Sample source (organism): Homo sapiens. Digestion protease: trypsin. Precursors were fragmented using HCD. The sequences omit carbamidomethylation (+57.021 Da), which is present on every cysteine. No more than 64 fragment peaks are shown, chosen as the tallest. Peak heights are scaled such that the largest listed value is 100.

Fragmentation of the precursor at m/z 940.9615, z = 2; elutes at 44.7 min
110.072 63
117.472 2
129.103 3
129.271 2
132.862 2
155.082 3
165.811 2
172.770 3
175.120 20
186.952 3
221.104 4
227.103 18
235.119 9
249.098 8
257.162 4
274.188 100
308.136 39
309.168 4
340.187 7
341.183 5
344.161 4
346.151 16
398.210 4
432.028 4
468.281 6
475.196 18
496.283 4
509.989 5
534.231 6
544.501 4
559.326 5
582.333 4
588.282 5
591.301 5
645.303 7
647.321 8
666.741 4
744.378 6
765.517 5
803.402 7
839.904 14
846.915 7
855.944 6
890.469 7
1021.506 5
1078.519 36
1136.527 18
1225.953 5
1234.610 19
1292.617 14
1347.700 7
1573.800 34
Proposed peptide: [+42.0106]-QHPELGVGMTTEGIDVR
Match probability: 0.99
Modified residues: acetylation on the N-terminus
Monoisotopic mass: 1879.9098 Da
Matched intensity: 69%
Source protein: Intraflagellar transport protein 70B (IFT70B, Q8N4P2)
Organism: Homo sapiens
Neutral mass: 1879.908 Da
Order not shown by the fragments: P3-E4, G6-V7, T10-E12, G13-D15
Marked peaks: 175.120 [y1 +R], 274.188 [y2 +V], 559.326 [y5 +GID], 890.469 [y8 +TTE], 1021.506 [y9 +M], 1078.519 [y10 +G], 1234.610 [y12 +GV], 1347.700 [y13 +L], 1573.800 [y15 +PE], 855.944 [y16 2+ +H], 308.136 [b2 +[+42.0106]-QH], 534.231 [b4 +PE], 647.321 [b5 +L], 803.402 [b7 +GV], 257.162 [y2-NH3], 846.915 [y16-H2O 2+], 588.282 [b11-H2O 2+], 227.103 [internal PE], 235.119 [internal HP], 340.187 [internal PEL], 110.072 [Imm-H]